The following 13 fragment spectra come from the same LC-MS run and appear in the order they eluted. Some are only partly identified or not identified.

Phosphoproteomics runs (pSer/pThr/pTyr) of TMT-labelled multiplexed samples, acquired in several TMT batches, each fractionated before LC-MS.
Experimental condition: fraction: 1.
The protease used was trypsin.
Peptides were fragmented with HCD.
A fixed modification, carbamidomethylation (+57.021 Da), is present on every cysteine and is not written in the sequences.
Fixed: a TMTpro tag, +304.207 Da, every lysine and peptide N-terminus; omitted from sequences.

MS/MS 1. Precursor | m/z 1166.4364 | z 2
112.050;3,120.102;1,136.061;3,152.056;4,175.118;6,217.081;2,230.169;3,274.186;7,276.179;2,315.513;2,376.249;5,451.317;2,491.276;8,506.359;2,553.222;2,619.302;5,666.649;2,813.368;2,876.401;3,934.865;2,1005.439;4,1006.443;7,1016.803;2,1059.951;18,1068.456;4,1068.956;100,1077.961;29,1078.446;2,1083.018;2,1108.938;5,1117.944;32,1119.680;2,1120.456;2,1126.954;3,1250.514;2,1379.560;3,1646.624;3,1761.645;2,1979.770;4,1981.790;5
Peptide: ADS(ph)ES(ph)EEDEQESEEVR (85%)
Mods: phosphorylation on S3 and phosphorylation on S5 | Bond coverage: 7 of 15 | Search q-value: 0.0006 | Measured neutral mass: 2330.858 Da
Marked peaks: 491.276 [b2], 274.186 [y2], 175.118 [y1], 619.302 [y5], 376.249 [b1], 1005.439 [y8], 876.401 [y7]

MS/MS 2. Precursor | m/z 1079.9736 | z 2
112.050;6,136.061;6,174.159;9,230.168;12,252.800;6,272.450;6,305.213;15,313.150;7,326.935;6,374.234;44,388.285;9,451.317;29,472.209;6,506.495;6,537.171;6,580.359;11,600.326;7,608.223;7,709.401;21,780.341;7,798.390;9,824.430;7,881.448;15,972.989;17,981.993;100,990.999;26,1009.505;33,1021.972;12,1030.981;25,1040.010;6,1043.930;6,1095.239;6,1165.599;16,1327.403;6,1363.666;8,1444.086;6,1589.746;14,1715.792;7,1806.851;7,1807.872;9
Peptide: S(ph)PES(ph)EGVGAGDEEK (99%)
Mods: phosphorylation on S1 and phosphorylation on S4 | Bond coverage: 8 of 13 | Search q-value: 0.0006 | Measured neutral mass: 2157.933 Da
Marked peaks: 1009.505 [y7], 451.317 [y1], 1030.981 [p-H3PO4++], 709.401 [y3], 1165.599 [y9], 881.448 [y5], 305.213 [cleaved tag], 1589.746 [y13-H3PO4], 580.359 [y2], 1363.666 [y11-H3PO4], 824.430 [y4], 600.326 [b3-H3PO4], 472.209 [b1]

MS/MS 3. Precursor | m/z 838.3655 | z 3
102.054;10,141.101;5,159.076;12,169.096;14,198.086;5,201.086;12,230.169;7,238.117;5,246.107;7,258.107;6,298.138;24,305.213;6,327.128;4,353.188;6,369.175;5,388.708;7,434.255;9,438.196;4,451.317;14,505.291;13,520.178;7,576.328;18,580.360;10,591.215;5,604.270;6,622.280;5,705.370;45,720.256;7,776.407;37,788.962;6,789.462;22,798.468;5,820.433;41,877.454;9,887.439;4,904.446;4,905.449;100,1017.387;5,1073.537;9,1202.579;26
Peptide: EAAEAEPAEPSS(ph)PAAEAEGASAS (65%) / EAAEAEPAEPS(ph)SPAAEAEGASAS (15%) / EAAEAEPAEPSSPAAEAEGAS(ph)AS (5%)
Measured neutral mass: 2512.075 Da
Marked peaks for the first candidate: 905.449 [b6], 705.370 [b4], 776.407 [b5], 1202.579 [b9], 298.138 [internal AEP], 576.328 [b3], 169.096 [internal PA], 505.291 [b2], 201.086 [internal AE], 159.076 [y2-H2O], 102.054 [immonium E], 877.454 [a6], 434.255 [b1], 1073.537 [b8], 246.107 [y3-H2O], 520.178 [internal PSS(ph)PA], 258.107 [internal AEG], 305.213 [cleaved tag], 591.215 [internal PSS(ph)PAA], 369.175 [internal AEPA], 141.101 [internal PA-CO], 887.439 [b6-H2O]

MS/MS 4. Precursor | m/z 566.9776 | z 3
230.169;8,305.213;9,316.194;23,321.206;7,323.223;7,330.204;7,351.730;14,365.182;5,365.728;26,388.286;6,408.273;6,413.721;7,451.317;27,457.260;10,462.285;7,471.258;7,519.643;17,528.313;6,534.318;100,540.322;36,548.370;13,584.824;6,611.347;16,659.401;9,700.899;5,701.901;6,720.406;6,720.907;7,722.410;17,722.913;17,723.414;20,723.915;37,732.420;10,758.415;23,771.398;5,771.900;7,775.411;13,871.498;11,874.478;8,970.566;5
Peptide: RTS(ph)VLFCK (85%) / RT(ph)SVLFCK (15%)
Mods: phosphorylation on S3 | Bond coverage: 5 of 7 | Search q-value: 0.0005 | Measured neutral mass: 1697.911 Da
Marked peaks for the first candidate: 534.318 [p-H3PO4+++], 451.317 [y1], 365.728 [b4-H3PO4++], 758.415 [y3], 316.194 [b3-H3PO4++], 611.347 [y2], 871.498 [y4], 305.213 [cleaved tag], 471.258 [b5++], 970.566 [y5], 365.182 [b3++]

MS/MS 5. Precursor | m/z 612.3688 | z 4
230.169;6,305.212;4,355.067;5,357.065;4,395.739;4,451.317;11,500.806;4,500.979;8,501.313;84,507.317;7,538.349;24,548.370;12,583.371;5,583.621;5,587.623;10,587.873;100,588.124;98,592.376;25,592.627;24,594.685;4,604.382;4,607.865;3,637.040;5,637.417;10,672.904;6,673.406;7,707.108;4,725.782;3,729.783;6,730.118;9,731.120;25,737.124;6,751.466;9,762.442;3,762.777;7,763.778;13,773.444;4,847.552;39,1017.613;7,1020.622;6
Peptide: SIERPLKS(ph)PLVSK (98%)
Mods: phosphorylation on S8 | Bond coverage: 6 of 12 | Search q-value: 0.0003 | Measured neutral mass: 2445.446 Da
Marked peaks: 587.873 [p-H3PO4++++], 588.124 [p-H3PO4++++ M+1], 847.552 [y5], 538.349 [y2], 451.317 [y1], 637.417 [y3], 751.466 [b8-H3PO4++], 637.040 [b11+++], 395.739 [b4++], 500.806 [b6++], 773.444 [b4-NH3], 305.212 [cleaved tag], 607.865 [p-H2O++++]

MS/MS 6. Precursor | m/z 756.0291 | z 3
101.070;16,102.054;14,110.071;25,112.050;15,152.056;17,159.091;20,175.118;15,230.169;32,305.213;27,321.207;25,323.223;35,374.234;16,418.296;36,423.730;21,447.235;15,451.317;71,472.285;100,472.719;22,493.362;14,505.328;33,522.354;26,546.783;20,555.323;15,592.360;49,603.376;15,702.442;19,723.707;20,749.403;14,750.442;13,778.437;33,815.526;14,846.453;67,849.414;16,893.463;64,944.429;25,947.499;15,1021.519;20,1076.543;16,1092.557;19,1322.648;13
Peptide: LSSWDQAETPGHT(ph)PSLR (99%)
Mods: phosphorylation on T13 | Bond coverage: 10 of 16 | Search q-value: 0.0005 | Measured neutral mass: 2265.065 Da
Marked peaks: 472.285 [y4], 846.453 [y8-H3PO4], 893.463 [b5], 592.360 [b3], 418.296 [b1], 505.328 [b2], 778.437 [b4], 305.213 [cleaved tag], 944.429 [y8], 110.071 [immonium H], 472.719 [y8++], 423.730 [y8-H3PO4++], 1021.519 [b6], 159.091 [immonium W], 1092.557 [b7], 1076.543 [y10-H3PO4], 101.070 [immonium Q], 555.323 [y5-H3PO4], 947.499 [y9-H3PO4], 175.118 [y1], 102.054 [immonium E], 749.403 [y7-H3PO4], 750.442 [a4], 1322.648 [b9]

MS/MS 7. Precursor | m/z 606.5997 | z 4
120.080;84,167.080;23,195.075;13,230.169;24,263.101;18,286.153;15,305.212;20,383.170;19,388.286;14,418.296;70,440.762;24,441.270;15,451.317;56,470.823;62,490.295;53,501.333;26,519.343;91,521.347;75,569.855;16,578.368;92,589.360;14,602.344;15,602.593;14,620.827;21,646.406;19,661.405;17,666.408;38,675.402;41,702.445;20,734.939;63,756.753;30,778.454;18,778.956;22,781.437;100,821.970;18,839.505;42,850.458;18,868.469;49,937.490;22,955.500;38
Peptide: LTFDSSFS(-h2o)PNTGKK (85%)
Mods: dehydration on S8 | Bond coverage: 11 of 13 | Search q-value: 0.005 | Measured neutral mass: 2422.370 Da
Marked peaks: 781.437 [b4], 578.368 [y5++], 519.343 [b2], 120.080 [immonium F], 521.347 [y4++], 418.296 [b1], 734.939 [y8++], 470.823 [y3++], 451.317 [y1], 490.295 [y8+++], 868.469 [b5], 955.500 [b6], 666.408 [b3], 501.333 [b2-H2O], 167.080 [internal S(-h2o)P], 937.490 [b6-H2O], 778.956 [y9++ M+1], 305.212 [cleaved tag], 821.970 [y10++], 778.454 [y9++], 850.458 [b5-H2O], 263.101 [internal FD], 661.405 [y7++], 569.855 [y5-NH3++], 441.270 [y7+++], 602.344 [p-NH3++++], 602.593 [p-NH3++++ M+1]

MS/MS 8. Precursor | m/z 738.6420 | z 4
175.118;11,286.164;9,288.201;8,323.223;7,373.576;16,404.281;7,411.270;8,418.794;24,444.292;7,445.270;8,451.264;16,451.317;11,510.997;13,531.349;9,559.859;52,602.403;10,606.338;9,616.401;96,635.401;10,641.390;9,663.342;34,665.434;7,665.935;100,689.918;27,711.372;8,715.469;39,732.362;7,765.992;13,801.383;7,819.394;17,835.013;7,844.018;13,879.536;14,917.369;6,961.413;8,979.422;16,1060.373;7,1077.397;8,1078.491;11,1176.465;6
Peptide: VKPQGLVVTSSAVCSS(ph)PDYLR (95%)
Mods: phosphorylation on S16 | Bond coverage: 15 of 20 | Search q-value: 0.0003 | Measured neutral mass: 2950.539 Da
Marked peaks: 665.935 [b7++], 616.401 [b6++], 559.859 [b5++], 715.469 [b8++], 663.342 [y5], 418.794 [b2++], 819.394 [y7-H3PO4], 979.422 [y8-H3PO4], 451.264 [y3], 879.536 [b12-H2O++], 844.018 [b11-H2O++], 765.992 [b9++], 1078.491 [y9-H3PO4], 175.118 [y1], 531.349 [b4++], 1077.397 [y8], 288.201 [y2], 1060.373 [y8-NH3], 732.362 [y6-H3PO4], 404.281 [b1], 1176.465 [y9], 917.369 [y7]

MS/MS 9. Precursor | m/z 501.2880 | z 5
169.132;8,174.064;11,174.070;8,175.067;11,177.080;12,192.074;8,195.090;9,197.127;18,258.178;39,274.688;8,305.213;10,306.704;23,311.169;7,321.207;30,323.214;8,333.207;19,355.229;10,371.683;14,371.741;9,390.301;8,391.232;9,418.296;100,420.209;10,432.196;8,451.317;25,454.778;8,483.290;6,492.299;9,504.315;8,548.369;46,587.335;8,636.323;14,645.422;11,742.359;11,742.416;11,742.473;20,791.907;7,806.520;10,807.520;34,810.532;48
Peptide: LPPPVIPGGVPHQS(ph)PPPK (85%)
Mods: phosphorylation on S14 | Bond coverage: 6 of 17 | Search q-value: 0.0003 | Measured neutral mass: 2501.404 Da
Marked peaks: 418.296 [b1], 548.369 [y2], 451.317 [y1], 742.473 [y4], 636.323 [y8++], 742.416 [y12-H3PO4++], 645.422 [y3], 305.213 [cleaved tag], 371.741 [y4++], 391.232 [internal PPPV], 504.315 [internal PPPVI], 390.301 [a1], 274.688 [y2++], 323.214 [y3++], 587.335 [y8-H3PO4++], 311.169 [internal PGGV]

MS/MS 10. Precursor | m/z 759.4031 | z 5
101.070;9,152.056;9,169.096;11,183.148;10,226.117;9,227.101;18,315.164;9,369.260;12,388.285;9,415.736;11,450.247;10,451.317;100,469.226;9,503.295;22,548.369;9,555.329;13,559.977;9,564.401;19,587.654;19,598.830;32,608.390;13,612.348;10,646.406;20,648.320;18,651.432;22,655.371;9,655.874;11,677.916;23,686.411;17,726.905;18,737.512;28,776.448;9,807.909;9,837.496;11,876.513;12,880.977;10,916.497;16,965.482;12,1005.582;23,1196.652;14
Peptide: KPPS(ph)TLAS(ph)PQTAPEIETSIAPAGESIK (45%) / KPPST(ph)LAS(ph)PQTAPEIETSIAPAGESIK (25%)
Measured neutral mass: 3791.979 Da
Marked peaks for the first candidate: 451.317 [y1], 737.512 [b1], 1005.582 [y7], 503.295 [y7++], 651.432 [y3], 564.401 [y2], 726.905 [b8-H3PO4++], 227.101 [internal PE], 369.260 [b1++], 965.482 [b12-H2O++], 837.496 [y5], 169.096 [internal AP], 469.226 [internal PEIE], 226.117 [internal PQ], 101.070 [immonium Q]

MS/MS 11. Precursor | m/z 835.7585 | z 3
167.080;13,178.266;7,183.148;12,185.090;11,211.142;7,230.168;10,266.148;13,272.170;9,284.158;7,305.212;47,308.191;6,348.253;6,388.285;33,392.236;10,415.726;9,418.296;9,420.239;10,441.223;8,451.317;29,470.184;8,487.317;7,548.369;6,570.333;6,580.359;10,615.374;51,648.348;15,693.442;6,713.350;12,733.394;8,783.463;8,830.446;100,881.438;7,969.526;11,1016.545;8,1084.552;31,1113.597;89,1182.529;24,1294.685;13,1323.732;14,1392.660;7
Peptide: IS(ph)QPAADDPLPSVPYGQLPR (99%)
Mods: phosphorylation on S2 | Bond coverage: 10 of 19 | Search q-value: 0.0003 | Measured neutral mass: 2504.254 Da
Marked peaks: 830.446 [y7], 1113.597 [y10], 615.374 [b3-H3PO4], 305.212 [cleaved tag], 1084.552 [b8-H3PO4], 1182.529 [b8], 1323.732 [y12], 167.080 [internal PS-H2O], 266.148 [internal PSV-H2O], 1294.685 [b10-H3PO4], 713.350 [b3], 183.148 [internal PL-CO], 185.090 [internal PS], 969.526 [b7-H3PO4], 418.296 [b1], 415.726 [y7++], 272.170 [y2], 470.184 [internal PAADD], 783.463 [b5-H3PO4], 1016.545 [y9], 733.394 [y6], 881.438 [b5], 284.158 [internal PSV], 487.317 [b2-H3PO4], 211.142 [internal PL], 1392.660 [b10], 570.333 [y5]

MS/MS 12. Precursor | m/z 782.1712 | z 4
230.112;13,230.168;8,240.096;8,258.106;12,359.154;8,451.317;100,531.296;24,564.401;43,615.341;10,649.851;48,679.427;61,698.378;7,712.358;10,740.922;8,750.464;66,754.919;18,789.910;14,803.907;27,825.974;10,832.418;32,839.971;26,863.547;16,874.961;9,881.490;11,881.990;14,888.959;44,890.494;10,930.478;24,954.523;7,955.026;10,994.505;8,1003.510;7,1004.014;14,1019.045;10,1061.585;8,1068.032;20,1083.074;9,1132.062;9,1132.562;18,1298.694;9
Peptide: TEAEGLRPAS(ph)PLGLTQEQLADLK (98%)
Mods: phosphorylation on S10 | Bond coverage: 12 of 22 | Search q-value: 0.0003 | Measured neutral mass: 3124.656 Da
Marked peaks: 451.317 [y1], 750.464 [y4], 679.427 [y3], 649.851 [b10-H3PO4++], 888.959 [b14++], 564.401 [y2], 832.418 [b13++], 803.907 [b12++], 839.971 [b14-H3PO4++], 531.296 [b7++], 930.478 [b15-H2O++], 1068.032 [b17++], 1132.562 [b18++ M+1], 754.919 [b12-H3PO4++], 863.547 [y5], 1004.014 [b16++ M+1], 230.112 [internal TQ], 258.106 [internal QE], 955.026 [b16-H3PO4++ M+1], 890.494 [b15-H3PO4++], 615.341 [b9++], 1019.045 [b17-H3PO4++], 1132.062 [b18++], 1083.074 [b18-H3PO4++], 1298.694 [b10-H3PO4], 1061.585 [b7], 240.096 [internal QE-H2O], 994.505 [b16-H2O++], 359.154 [internal TQE], 1003.510 [b16++], 954.523 [b16-H3PO4++], 698.378 [b11-H3PO4++]

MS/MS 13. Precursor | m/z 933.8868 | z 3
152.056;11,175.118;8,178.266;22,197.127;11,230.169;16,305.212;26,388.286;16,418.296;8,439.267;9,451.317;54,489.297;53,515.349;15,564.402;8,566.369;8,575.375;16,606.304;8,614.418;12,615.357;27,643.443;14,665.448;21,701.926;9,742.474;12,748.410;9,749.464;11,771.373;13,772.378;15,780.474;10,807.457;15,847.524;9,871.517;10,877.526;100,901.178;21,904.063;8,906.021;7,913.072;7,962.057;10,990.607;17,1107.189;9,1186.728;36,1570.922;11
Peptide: TT(ph)PLKPSSLPVIPDTIK (70%) / T(ph)TPLKPSSLPVIPDTIK (25%)
Measured neutral mass: 2798.639 Da
Marked peaks for the first candidate: 877.526 [y5], 451.317 [y1], 489.297 [b2-H3PO4], 1186.728 [y8], 615.357 [b5++], 305.212 [cleaved tag], 665.448 [y3], 990.607 [y6], 807.457 [b9++], 643.443 [internal PLK], 197.127 [internal PV], 1570.922 [y12], 780.474 [y4], 962.057 [b12++], 1107.189 [y15++], 439.267 [y5++], 701.926 [b8-H3PO4++], 566.369 [b5-H3PO4++], 564.402 [y2], 913.072 [b12-H3PO4++]